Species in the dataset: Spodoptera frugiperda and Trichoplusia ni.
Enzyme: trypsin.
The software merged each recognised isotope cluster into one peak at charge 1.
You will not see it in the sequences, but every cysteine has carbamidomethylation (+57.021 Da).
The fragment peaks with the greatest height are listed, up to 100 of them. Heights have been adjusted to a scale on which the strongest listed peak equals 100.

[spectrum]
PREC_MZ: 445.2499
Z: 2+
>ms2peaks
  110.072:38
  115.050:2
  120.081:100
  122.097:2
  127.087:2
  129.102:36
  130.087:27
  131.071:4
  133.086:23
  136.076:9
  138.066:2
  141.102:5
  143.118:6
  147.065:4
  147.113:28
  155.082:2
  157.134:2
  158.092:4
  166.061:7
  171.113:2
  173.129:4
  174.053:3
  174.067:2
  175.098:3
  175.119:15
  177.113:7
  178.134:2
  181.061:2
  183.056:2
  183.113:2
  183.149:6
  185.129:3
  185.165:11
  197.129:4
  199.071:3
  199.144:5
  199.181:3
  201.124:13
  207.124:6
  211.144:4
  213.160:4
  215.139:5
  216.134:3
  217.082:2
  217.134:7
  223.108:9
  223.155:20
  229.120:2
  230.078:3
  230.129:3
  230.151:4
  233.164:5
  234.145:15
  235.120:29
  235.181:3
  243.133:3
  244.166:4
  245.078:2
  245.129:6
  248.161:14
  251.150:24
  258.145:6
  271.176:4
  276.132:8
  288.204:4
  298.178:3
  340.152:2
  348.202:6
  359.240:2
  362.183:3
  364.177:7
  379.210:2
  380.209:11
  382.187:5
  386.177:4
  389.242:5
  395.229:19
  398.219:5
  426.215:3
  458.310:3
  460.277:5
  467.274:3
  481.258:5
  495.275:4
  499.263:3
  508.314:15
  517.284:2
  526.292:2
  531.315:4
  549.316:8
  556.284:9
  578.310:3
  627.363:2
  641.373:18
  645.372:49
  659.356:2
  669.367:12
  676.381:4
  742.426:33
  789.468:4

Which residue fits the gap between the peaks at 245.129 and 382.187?
Observed difference: 137.058. Matching residue: histidine (H). Residue mass: 137.059.

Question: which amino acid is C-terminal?
Lysine, i.e. K.

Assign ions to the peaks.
[(120.08, "imm(F)"), (645.37, "y5+"), (110.07, "imm(H)"), (129.10, "y1-H2O+"), (742.43, "y6+"), (235.12, "int(PH)"), (147.11, "y1+"), (130.09, "y1-NH3+"), (251.15, "int(HI)"), (223.16, "int(HI-CO)"), (395.23, "y3+"), (508.31, "y4+"), (248.16, "y2+"), (217.13, "a2+"), (364.18, "b3-H2O+"), (348.20, "int(PHI)"), (207.12, "int(PH-CO)"), (245.13, "b2+"), (398.22, "int(HIF)"), (382.19, "b3+"), (495.28, "b4+"), (230.15, "y2-H2O+"), (499.26, "int(HIFT)"), (467.27, "a4+"), (627.36, "y5-H2O+")]

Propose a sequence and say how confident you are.
FPHIFTK (0.99)